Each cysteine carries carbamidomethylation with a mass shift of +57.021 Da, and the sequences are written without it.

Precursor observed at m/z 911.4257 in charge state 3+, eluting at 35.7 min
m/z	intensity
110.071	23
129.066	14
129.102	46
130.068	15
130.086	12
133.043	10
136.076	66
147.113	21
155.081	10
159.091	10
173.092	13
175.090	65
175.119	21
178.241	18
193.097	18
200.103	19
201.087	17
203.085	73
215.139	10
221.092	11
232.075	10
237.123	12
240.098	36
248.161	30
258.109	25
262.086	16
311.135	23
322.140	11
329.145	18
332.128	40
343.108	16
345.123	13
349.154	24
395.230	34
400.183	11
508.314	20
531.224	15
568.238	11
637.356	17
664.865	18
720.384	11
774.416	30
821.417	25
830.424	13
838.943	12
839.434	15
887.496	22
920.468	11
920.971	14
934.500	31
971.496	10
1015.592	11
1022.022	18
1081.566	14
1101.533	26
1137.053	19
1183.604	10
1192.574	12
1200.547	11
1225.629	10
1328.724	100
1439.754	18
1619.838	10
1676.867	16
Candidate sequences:
1. MAEQACTTYGYQPSEKLHEIFTK (99%)
Modified residues: only the fixed ones
Monoisotopic mass: 2731.2622 Da
Residues the ladder does not order: M1-A2, C6-T8, Y11-Q12, P13-E15
Marked peaks: 110.07 -> Imm-H, 129.10 -> y1-H2O, 130.09 -> y1-NH3, 133.04 -> Imm-C(cam), 136.08 -> Imm-Y, 147.11 -> y1, 173.09 -> int AE-CO, 175.09 -> a2, 193.10 -> int YG-CO, 200.10 -> int QA, 201.09 -> int AE, 203.09 -> b2, 221.09 -> int YG, 232.08 -> int AC, 240.10 -> int EQ-H2O, 248.16 -> y2, 258.11 -> int EQ, 262.09 -> int CT, 311.14 -> int AEQ-H2O, 322.14 -> int TYG, 329.15 -> int AEQ, 332.13 -> b3, 349.15 -> int GYQ, 395.23 -> y3, 400.18 -> int AEQA, 508.31 -> y4, 531.22 -> b5, 637.36 -> y5, 664.87 -> y11++, 720.38 -> y12-NH3++, 774.42 -> y6, 830.42 -> y14-NH3++, 838.94 -> y14++, 887.50 -> y7, 920.47 -> y15++, 920.97 -> y15++ M+1, 1015.59 -> y8, 1101.53 -> y18++, 1137.05 -> y19++, 1192.57 -> y20-NH3++, 1328.72 -> y11, 1439.75 -> y12-NH3, 1619.84 -> y13, 1676.87 -> y14

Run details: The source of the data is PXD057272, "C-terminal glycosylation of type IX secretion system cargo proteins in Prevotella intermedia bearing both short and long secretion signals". The sample is from Prevotella intermedia ATCC 25611 = DSM 20706. Experimental condition: strain: ATCC 25611; medium: brain-heart infusion and tryptic soy broth with hemin, vitamin K and cysteine; time: 24 h growth. Digestion of the proteins employed trypsin. Acquisition was done on Orbitrap Fusion Lumos.